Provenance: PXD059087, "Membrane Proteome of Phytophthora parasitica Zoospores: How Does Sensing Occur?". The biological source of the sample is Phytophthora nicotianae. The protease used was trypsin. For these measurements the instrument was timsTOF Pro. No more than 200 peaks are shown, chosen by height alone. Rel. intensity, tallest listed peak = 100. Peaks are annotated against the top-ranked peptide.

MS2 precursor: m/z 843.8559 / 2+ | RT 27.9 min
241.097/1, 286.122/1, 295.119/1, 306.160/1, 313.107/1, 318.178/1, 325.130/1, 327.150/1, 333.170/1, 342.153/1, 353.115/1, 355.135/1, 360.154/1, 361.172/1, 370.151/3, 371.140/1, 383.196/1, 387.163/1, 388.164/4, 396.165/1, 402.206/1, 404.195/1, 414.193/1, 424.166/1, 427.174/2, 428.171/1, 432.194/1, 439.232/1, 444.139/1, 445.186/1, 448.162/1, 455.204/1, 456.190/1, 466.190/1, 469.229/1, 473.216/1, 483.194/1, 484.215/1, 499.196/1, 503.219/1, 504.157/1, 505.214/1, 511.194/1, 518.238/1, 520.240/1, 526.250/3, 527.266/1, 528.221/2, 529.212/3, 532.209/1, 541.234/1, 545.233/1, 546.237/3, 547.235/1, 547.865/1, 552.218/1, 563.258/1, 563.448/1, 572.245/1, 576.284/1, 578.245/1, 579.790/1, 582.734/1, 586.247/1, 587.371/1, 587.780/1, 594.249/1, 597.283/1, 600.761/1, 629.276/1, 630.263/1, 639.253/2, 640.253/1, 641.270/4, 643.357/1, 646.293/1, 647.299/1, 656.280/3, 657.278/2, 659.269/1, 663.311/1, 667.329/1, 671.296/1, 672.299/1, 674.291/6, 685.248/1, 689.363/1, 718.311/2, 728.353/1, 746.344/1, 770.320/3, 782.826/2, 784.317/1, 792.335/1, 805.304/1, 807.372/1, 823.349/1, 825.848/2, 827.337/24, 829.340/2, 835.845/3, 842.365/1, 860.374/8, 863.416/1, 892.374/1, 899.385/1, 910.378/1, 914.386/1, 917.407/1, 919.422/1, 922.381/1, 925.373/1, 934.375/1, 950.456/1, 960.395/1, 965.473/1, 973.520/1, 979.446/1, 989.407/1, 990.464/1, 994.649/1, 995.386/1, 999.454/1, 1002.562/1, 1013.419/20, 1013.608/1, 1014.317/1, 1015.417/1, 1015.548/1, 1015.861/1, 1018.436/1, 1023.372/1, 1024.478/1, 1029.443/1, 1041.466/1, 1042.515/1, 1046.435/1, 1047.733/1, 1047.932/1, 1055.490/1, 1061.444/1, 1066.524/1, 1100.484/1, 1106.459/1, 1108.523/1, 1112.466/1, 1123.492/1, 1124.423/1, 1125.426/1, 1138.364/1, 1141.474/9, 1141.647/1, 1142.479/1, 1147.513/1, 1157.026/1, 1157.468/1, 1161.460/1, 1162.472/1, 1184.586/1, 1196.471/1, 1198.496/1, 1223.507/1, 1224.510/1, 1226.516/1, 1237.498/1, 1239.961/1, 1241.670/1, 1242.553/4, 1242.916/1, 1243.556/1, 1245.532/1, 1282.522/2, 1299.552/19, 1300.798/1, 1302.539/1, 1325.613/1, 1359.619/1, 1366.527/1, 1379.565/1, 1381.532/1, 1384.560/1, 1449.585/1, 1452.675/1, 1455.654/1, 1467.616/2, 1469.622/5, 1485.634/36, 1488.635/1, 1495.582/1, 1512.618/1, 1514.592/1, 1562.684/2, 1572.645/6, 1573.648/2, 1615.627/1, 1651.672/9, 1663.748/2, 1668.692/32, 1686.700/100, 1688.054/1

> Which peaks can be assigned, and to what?
m/z 306.160: y2 +MR
m/z 469.229: y3 +Y
m/z 526.250: y4 +G
m/z 641.270: y5 +D
m/z 770.320: y6 +E
m/z 827.337: y7 +G
m/z 1013.419: y8 +W
m/z 1141.474: y9 +Q
m/z 1242.553: y10 +T
m/z 1299.552: y11 +G
m/z 1485.634: y12 +W
m/z 1572.645: y13 +S
m/z 388.164: b3 +NSW
m/z 445.186: b4 +G
m/z 546.237: b5 +T
m/z 674.291: b6 +Q
m/z 860.374: b7 +W
m/z 917.407: b8 +G
m/z 1046.435: b9 +E
m/z 1161.460: b10 +D
m/z 1381.532: b12 +GY
m/z 1512.618: b13 +M
m/z 1123.492: y9-H2O
m/z 1282.522: y11-NH3
m/z 1467.616: y12-H2O
m/z 370.151: b3-H2O
m/z 371.140: b3-NH3
m/z 427.174: b4-H2O
m/z 528.221: b5-H2O
m/z 529.212: b5-NH3
m/z 656.280: b6-H2O
m/z 899.385: b8-H2O
m/z 1495.582: b13-NH3
m/z 518.238: a5
m/z 1686.700: precursor
m/z 432.194: internal SWGT
m/z 473.216: internal WGTQ
m/z 547.235: b5 iso1
m/z 657.278: b6-H2O iso1
m/z 1142.479: y9 iso1
m/z 1243.556: y10 iso1
m/z 1573.648: y13 iso1

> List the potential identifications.
NSWGTQWGEDGYMR
Reliability: confident